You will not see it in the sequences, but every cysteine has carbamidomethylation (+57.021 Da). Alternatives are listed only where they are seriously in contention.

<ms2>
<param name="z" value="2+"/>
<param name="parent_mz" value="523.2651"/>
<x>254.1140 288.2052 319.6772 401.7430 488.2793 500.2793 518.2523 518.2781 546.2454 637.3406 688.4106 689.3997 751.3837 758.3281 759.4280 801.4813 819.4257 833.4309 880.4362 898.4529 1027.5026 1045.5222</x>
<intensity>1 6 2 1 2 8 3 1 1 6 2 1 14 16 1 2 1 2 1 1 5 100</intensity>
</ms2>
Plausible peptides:
1. FFNHPDLR	high, 99%
PTMs: none
Calculated monoisotopic mass: 1044.5141 Da
Mass error: +1.5 ppm
Intensity explained: 88%
Protein's organism: Mus musculus
Peptide ends: one end was not made by the enzyme
Order not fixed by the main ion series: P5-D6, L7-R8
Fragment assignments: 288.2052 [y2], 500.2793 [y4], 518.2523 [a4], 546.2454 [b4], 637.3406 [y5], 751.3837 [y6], 758.3281 [b6], 880.4362 [y7-H2O], 898.4529 [y7], 1045.5222 [prec]

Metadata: Taxonomy: Mus musculus. The proteins had been digested by trypsin. The spectra were recorded on timsTOF Pro. Fragment peaks have been charge-reduced to 1+ wherever their charge could be determined.